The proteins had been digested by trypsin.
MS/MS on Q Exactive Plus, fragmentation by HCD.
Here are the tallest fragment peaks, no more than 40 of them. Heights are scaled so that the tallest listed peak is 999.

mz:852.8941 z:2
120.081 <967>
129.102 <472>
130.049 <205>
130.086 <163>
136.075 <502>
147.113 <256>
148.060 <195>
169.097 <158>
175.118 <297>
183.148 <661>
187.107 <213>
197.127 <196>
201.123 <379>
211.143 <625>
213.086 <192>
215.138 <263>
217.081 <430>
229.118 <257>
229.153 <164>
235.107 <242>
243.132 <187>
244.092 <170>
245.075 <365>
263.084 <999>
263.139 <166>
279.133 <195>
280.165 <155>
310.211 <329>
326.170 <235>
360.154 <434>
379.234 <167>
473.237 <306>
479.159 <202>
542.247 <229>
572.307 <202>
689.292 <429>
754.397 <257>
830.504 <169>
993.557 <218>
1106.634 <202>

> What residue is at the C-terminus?
E, glutamate.

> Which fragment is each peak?
148.060 = y1 | 263.084 = y2 | 479.159 = y4 | 689.292 = y6 | 360.154 = b3 | 473.237 = b4 | 572.307 = b5 | 130.049 = y1-18 | 245.075 = y2-18 | 754.397 = b7-18 | 235.107 = a2 | 310.211 = int PIV | 326.170 = int DPL | 542.247 = int PLSED | 120.081 = imm. F

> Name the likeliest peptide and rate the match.
DFPIVSIEDPLSEDE (confidence 99%)

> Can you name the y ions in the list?
y1, y2, y4 and y6.

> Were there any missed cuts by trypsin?
It has none.